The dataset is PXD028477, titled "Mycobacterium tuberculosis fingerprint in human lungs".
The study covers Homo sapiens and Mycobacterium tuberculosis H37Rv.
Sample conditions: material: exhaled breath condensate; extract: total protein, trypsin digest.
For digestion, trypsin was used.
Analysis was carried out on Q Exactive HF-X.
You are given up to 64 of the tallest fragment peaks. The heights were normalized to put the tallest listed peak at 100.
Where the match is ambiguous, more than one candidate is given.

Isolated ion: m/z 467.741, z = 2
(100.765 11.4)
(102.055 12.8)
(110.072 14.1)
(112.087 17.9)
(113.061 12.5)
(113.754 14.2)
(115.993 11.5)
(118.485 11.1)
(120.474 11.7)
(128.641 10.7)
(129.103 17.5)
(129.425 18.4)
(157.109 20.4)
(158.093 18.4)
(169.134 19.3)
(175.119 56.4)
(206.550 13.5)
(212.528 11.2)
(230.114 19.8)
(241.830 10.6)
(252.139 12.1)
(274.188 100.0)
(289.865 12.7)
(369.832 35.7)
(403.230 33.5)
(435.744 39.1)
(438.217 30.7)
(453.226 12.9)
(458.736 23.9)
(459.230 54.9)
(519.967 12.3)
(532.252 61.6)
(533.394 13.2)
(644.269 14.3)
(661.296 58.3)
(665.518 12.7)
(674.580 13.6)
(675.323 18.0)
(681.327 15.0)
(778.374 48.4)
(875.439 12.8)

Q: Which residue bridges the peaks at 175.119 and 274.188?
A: The observed gap, 99.069, agrees with the residue mass of valine (V), 99.068.

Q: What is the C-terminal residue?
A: R (arginine).

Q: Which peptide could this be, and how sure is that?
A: RPYDEVR
Confidence in the match: 99%

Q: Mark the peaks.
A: 102.055 -> Imm-E, 112.087 -> Imm-R-NH3, 157.109 -> y1-H2O, 158.093 -> y1-NH3, 175.119 -> y1, 274.188 -> y2, 403.230 -> y3, 458.736 -> p-H2O++, 459.230 -> p-NH3++, 532.252 -> b4, 644.269 -> b5-NH3, 661.296 -> b5, 681.327 -> y5, 778.374 -> y6